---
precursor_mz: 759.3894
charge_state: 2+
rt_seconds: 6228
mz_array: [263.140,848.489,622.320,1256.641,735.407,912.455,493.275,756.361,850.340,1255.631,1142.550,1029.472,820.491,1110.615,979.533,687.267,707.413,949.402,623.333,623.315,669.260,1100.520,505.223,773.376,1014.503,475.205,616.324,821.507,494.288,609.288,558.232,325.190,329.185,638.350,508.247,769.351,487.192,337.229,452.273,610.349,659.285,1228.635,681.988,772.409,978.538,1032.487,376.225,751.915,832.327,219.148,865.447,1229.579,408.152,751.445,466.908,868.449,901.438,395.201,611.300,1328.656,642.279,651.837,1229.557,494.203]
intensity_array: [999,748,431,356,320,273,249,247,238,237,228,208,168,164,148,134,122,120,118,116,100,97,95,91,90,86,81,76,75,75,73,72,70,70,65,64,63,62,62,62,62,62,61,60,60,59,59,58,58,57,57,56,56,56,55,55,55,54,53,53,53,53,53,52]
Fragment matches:
y2: 263.140
y3: 376.225
y10: 1110.615
b3: 408.152
b6: 659.285
b9: 1029.472
b10: 1142.550
b11: 1255.631
b4-H2O: 487.192
internal-PPGLQ: 493.275
internal-PPGLQE: 622.320
internal-PGLQEL: 638.350
b11 isotope: 1256.641
Proposed sequence: EFMPPGLQELIPF
Conf.: 0.65
Next best: other [0.35]

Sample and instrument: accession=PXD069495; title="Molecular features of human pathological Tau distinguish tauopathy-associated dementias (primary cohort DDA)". Origin (species): Homo sapiens. Conditions of this sample: material: cerebral cortex; clinical group: Alzheimer disease; extract: sarkosyl-insoluble fraction. enzyme=trypsin. What were the spectra measured on? timsTOF Pro.